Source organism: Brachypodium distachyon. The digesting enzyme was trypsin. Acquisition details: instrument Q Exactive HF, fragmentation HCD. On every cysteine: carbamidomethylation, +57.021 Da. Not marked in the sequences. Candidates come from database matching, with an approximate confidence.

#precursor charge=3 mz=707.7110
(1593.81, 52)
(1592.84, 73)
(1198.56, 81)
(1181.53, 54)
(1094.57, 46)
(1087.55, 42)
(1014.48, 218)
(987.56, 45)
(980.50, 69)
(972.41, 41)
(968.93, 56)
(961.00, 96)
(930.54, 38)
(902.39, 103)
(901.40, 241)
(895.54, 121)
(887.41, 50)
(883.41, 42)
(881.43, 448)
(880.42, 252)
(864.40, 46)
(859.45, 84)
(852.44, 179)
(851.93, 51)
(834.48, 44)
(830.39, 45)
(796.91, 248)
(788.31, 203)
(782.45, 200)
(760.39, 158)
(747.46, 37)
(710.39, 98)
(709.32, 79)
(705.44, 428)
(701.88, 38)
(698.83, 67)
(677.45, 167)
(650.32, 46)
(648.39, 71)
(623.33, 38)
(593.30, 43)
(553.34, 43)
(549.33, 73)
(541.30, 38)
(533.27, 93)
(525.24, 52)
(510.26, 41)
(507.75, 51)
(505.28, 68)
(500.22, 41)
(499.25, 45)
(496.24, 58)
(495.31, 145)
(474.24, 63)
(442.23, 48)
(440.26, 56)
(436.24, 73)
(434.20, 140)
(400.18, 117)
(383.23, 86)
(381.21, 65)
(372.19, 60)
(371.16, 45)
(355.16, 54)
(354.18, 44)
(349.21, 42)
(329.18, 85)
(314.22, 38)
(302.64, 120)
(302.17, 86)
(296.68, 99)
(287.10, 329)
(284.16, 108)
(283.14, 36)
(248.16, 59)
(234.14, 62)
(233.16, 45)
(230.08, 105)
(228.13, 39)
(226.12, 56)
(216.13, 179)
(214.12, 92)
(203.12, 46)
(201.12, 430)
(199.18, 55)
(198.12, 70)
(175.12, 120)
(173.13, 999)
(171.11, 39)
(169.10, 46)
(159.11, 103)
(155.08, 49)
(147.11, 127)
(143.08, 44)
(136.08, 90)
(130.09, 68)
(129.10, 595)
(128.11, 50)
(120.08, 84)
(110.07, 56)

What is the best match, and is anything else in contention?
1) TVTVQPASDKEMSVVLSTTK (0.99)

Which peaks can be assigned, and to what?
m/z 147.11: y1
m/z 248.16: y2
m/z 349.21: y3
m/z 436.24: y4
m/z 549.33: y5
m/z 648.39: y6
m/z 747.46: y7
m/z 834.48: y8
m/z 1094.57: y10
m/z 1592.84: y15
m/z 796.91: y15++
m/z 961.00: y18++
m/z 201.12: b2
m/z 302.17: b3
m/z 129.10: y1-H2O
m/z 130.09: y1-NH3
m/z 851.93: y16-H2O++
m/z 852.44: y16-NH3++
m/z 284.16: b3-H2O
m/z 383.23: b4-H2O
m/z 881.43: b9-H2O
m/z 173.13: a2
m/z 329.18: int(TVQ)
m/z 499.25: int(PASDK)

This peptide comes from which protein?
Ribosomal eL28/Mak16 domain-containing protein (LOC100839094, I1HQT2), residues 56 to 75.

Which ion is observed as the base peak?
m/z 173.13 is identified as a2, representing the first 2 residues (TV), charge 1+, minus CO.

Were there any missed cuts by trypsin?
1 missed, following K10.